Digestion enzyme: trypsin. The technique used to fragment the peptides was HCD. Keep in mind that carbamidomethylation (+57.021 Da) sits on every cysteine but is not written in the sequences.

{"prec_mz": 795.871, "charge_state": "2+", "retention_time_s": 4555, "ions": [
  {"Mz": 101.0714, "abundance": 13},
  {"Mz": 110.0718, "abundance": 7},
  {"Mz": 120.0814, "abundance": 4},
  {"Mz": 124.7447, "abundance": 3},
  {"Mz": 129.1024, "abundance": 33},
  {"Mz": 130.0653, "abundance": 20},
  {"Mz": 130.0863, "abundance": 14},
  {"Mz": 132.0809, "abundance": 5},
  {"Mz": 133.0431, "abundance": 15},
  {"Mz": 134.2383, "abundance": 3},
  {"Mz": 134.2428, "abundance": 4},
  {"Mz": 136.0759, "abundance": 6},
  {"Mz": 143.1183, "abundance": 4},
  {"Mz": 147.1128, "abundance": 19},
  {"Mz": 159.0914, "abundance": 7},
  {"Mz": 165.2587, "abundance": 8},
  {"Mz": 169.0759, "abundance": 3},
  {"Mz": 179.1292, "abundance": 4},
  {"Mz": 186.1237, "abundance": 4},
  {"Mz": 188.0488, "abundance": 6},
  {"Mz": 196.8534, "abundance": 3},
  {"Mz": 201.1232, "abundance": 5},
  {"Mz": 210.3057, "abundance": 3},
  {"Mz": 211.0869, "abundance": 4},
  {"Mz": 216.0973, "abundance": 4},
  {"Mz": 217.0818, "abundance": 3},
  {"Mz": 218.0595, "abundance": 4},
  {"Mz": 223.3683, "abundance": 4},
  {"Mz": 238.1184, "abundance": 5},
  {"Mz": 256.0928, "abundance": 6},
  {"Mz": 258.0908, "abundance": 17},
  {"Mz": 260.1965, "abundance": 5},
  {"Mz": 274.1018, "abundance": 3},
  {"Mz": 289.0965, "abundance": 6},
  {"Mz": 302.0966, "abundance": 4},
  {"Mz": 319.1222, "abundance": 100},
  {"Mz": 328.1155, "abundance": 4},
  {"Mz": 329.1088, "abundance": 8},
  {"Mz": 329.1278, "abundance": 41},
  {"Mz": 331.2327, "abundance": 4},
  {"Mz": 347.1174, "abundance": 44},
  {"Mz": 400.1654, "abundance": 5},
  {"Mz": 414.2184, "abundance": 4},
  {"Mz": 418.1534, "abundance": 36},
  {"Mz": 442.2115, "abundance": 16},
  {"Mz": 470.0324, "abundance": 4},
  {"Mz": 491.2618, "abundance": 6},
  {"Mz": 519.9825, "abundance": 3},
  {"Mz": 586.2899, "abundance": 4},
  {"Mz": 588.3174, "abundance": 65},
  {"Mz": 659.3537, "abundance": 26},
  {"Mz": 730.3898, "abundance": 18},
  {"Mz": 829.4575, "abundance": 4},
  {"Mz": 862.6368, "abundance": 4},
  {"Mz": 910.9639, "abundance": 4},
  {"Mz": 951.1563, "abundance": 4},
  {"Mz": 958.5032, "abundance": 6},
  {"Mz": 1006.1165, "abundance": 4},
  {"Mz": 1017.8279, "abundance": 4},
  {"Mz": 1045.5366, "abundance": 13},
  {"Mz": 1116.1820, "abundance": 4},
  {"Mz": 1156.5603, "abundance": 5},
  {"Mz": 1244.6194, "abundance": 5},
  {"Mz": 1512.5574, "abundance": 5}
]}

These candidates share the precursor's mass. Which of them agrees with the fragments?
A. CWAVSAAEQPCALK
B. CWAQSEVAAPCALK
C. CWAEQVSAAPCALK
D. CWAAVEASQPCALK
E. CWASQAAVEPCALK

Best fit: B
How many b and y ions does each candidate match? 8 for A, 13 for B, 10 for C, 8 for D and 9 for E.

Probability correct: 0.99
Matched peaks: Imm-Q at 101.0714 | y1-H2O at 129.1024 | y1-NH3 at 130.0863 | a1 at 133.0431 | y1 at 147.1128 | Imm-W at 159.0914 | internal QS at 216.0973 | internal SE at 217.0818 | internal PC at 258.0908 | y2 at 260.1965 | a2 at 319.1222 | b2-H2O at 329.1088 | internal APC at 329.1278 | y3 at 331.2327 | b2 at 347.1174 | internal AAPC at 400.1654 | b3 at 418.1534 | internal PCAL at 442.2115 | y4 at 491.2618 | y5 at 588.3174 | y6 at 659.3537 | y7 at 730.3898 | y8 at 829.4575 | y9 at 958.5032 | y10 at 1045.5366 | y11-NH3 at 1156.5603 | y12 at 1244.6194